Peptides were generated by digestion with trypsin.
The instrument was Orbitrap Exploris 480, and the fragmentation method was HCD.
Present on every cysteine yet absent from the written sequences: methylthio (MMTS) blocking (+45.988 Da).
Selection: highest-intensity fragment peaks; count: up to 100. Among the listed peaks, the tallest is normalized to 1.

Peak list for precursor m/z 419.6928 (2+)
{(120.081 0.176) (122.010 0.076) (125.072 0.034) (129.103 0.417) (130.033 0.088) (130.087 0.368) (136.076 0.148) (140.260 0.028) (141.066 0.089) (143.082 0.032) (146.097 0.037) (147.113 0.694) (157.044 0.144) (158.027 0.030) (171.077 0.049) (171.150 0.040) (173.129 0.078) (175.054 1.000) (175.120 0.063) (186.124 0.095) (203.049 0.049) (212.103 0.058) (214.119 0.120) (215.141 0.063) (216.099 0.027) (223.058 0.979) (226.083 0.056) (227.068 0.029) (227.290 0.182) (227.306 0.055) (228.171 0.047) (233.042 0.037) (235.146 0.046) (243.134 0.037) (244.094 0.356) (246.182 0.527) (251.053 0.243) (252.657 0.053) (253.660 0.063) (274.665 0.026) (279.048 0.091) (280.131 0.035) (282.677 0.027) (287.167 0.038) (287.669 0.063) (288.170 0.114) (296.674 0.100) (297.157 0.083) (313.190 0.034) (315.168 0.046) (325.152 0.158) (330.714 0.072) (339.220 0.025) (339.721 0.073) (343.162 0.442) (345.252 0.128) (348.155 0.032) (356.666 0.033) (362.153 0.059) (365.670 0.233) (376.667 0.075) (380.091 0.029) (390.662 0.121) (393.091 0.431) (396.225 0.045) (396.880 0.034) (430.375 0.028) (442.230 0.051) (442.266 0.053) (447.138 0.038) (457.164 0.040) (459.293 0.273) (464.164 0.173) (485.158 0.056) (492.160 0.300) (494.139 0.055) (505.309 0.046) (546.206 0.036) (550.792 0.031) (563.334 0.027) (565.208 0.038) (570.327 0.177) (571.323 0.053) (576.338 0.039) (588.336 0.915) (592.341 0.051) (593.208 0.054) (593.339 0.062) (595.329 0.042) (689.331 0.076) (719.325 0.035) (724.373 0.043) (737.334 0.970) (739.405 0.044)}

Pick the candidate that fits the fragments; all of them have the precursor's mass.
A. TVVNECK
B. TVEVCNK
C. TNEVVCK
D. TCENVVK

Candidate D: TCENVVK. Counting the matched b and y ions gives 2 for A, 2 for B, 3 for C and 10 for D.

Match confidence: 99%
Fragment ions: {"129.103": "y1-H2O", "130.087": "y1-NH3", "147.113": "y1", "186.124": "int NV-CO", "214.119": "int NV", "216.099": "int EN-CO", "223.058": "a2", "226.083": "int EN-H2O", "228.171": "y2-H2O", "233.042": "b2-H2O", "244.094": "int EN", "246.182": "y2", "251.053": "b2", "279.048": "int CE", "313.190": "int NVV", "325.152": "int ENV-H2O", "343.162": "int ENV", "345.252": "y3", "380.091": "b3", "393.091": "int CEN", "442.230": "int ENVV", "442.266": "y4-NH3", "459.293": "y4", "492.160": "int CENV", "494.139": "b4", "565.208": "a5", "570.327": "y5-H2O", "588.336": "y5", "593.208": "b5", "719.325": "y6-H2O", "737.334": "y6"}